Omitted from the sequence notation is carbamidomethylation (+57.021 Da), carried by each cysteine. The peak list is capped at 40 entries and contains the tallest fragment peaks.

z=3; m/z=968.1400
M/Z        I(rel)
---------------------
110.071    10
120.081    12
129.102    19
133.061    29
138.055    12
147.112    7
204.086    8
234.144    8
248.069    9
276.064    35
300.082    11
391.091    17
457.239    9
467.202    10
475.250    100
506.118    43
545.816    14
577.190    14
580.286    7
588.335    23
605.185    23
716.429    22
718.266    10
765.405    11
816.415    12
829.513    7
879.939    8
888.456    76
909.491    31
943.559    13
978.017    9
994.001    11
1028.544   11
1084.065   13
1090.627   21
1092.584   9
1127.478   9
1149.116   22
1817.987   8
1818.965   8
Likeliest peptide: DCDDVLQTHPSGTQSGIFNIKLPGSSK selected as M+1
Reliability: 90%
Modified residues: only the fixed ones
Theoretical neutral mass: 2900.3974 Da
Taxon: Homo sapiens
Observed mass: 2901.398 Da (M+1 peak)
Peak identities: 110.071 imm. H; 120.081 imm. F; 129.102 y(1)-H2O; 147.112 y(1); 234.144 y(2); 248.069 a(2); 276.064 b(2); 391.091 b(3); 457.239 y(5)-H2O; 475.250 y(5); 506.118 b(4); 545.816 y(10)++; 577.190 a(5); 588.335 y(6); 605.185 b(5); 716.429 y(7); 718.266 b(6); 829.513 y(8); 909.491 y(18)++; 943.559 y(9); 978.017 y(19)++; 1028.544 y(20)++; 1084.065 y(21)-NH3++; 1090.627 y(10); 1149.116 y(22)++; 1817.987 y(18)

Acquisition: The specimen is from Homo sapiens. Fragmentation by HCD.